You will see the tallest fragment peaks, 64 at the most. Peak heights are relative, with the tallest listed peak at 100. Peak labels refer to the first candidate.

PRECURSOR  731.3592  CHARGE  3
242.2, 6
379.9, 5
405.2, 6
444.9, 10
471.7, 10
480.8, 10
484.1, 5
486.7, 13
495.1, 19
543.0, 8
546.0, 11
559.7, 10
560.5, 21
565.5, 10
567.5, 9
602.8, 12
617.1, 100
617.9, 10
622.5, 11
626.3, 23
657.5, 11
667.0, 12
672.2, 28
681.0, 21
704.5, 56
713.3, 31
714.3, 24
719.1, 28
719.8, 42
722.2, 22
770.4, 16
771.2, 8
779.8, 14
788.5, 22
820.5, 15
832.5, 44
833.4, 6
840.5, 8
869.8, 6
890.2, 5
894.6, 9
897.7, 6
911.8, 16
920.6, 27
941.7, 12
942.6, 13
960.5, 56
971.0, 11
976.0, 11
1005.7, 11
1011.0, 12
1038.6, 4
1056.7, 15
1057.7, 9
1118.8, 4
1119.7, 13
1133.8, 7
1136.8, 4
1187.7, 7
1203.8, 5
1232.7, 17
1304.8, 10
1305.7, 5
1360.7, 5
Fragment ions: y2 = 242.2; y3 = 405.2; y8 2+ = 480.8; b9 2+ = 560.5; b10 2+ = 617.1; b5 = 657.5; b11-H2O 2+ = 672.2; b11 2+ = 681.0; y6 = 704.5; b13 2+ = 788.5; b6 = 820.5; y7 = 832.5; y7 isotope = 833.4; b15 2+ = 894.6; y15-H2O 2+ = 897.7; y8-H2O = 942.6; y8 = 960.5; b16 2+ = 976.0; b8 = 1005.7; b9 = 1119.7; y10 = 1187.7; b10 = 1232.7; b11 = 1360.7
Possible identities:
1. TLR[Label:13C(6)15N(4)]EFYGQNIQQSPDYGR[Label:13C(6)15N(4)] (prob. 0.99)
PTMs: a heavy SILAC label on R3 and a heavy SILAC label on R18
Monoisotopic mass: 2191.0561 Da
Precursor error: -0.2 ppm
Explained intensity: 49%
Bonds covered: 10 of 17
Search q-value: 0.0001
Protein: Aldehyde dehydrogenase (NWMN_1858, A0A0H3KDU5)
Residues: 267-284
Species: Staphylococcus aureus

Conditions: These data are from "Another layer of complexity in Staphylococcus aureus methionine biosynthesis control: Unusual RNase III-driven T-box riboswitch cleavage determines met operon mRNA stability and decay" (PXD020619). Derived from Staphylococcus aureus subsp. aureus str. Newman. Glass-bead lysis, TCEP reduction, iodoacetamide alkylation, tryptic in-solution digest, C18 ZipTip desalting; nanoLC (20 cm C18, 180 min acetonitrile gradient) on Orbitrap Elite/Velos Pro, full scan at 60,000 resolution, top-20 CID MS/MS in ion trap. Conditions of this sample: strain: Newman; material: cells; medium: chemically defined medium without methionine; treatment: methionine addition after methionine deprivation; dose: 10 mM methionine. Cleavage enzyme: trypsin. The fragment scans are low resolution (about ±0.5 m/z).